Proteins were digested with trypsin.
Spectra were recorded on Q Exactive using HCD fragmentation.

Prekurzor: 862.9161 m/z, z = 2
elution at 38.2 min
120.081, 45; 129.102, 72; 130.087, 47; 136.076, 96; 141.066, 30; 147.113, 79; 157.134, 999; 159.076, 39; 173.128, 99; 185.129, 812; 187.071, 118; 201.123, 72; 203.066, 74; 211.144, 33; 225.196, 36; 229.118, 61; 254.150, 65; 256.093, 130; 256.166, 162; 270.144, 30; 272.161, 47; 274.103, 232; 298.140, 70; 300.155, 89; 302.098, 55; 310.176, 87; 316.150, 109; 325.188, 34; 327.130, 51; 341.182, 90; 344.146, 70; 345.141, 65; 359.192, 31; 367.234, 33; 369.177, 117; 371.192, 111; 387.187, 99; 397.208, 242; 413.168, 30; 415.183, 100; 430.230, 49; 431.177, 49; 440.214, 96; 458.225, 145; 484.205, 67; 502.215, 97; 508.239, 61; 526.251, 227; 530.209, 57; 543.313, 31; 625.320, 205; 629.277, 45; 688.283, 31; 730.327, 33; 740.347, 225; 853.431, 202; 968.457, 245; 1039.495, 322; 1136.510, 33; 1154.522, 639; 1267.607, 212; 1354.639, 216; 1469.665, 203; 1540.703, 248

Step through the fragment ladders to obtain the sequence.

The precursor at m/z 862.9161, charge 2+, has a neutral mass of 1723.818 Da.

y ions: C-terminus first, starting mass water plus a proton (19.018):
y1 147.113: +128.095 = K
y2 310.176: +163.063 = Y
y3 397.208: +87.032 = S
y4 526.251: +129.043 = E
y5 625.320: +99.069 = V
y6 740.347: +115.027 = D
y7 853.431: +113.084 = L/I
y8 968.457: +115.026 = D
y9 1039.495: +71.038 = A
y10 1154.522: +115.027 = D
y11 1267.607: +113.085 = L/I
y12 1354.639: +87.032 = S
y13 1469.665: +115.026 = D
y14 1540.703: +71.038 = A
Remainder from the last y ion to MH+: 184.12 = a gap (could be A + L/I, in either order)

The b-ion series, read from the N-terminus, with a start of 1.007 (one proton):
b2 185.129: +184.122 = a gap (could be A + L/I, in either order)
b3 256.166: +71.037 = A
b4 371.192: +115.026 = D
b5 458.225: +87.033 = S

The steps fix (184.122 Da)ADSLDADLDVESYK, where a mass stands for residues that they leave open. L = Leu or Ile.

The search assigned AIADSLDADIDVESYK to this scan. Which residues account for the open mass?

184.122 Da is AI, whose residues add up to 184.121.
The peptide's calculated mass is 1723.815 Da.

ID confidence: very high
Annotated peaks: 147.113 is y1 +K; 310.176 is y2 +Y; 397.208 is y3 +S; 526.251 is y4 +E; 625.320 is y5 +V; 740.347 is y6 +D; 853.431 is y7 +I; 968.457 is y8 +D; 1039.495 is y9 +A; 1154.522 is y10 +D; 1267.607 is y11 +L; 1354.639 is y12 +S; 1469.665 is y13 +D; 1540.703 is y14 +A; 185.129 is b2 +AI; 256.166 is b3 +A; 371.192 is b4 +D; 458.225 is b5 +S; 129.102 is y1-H2O; 130.087 is y1-NH3; 508.239 is y4-H2O; 1136.510 is y10-H2O; 440.214 is b5-H2O; 157.134 is a2; 430.230 is a5; 159.076 is int(AD-CO); 173.128 is int(SL-CO); 187.071 is int(AD); 201.123 is int(SL); 203.066 is int(DS); 229.118 is int(LD); 256.093 is int(ADS-H2O); 274.103 is int(ADS); 298.140 is int(DSL-H2O); 300.155 is int(IAD); 302.098 is int(DAD); 316.150 is int(DSL); 344.146 is int(DID); 387.187 is int(IADS); 415.183 is int(LDAD); 431.177 is int(DSLD); 136.076 is immonium Y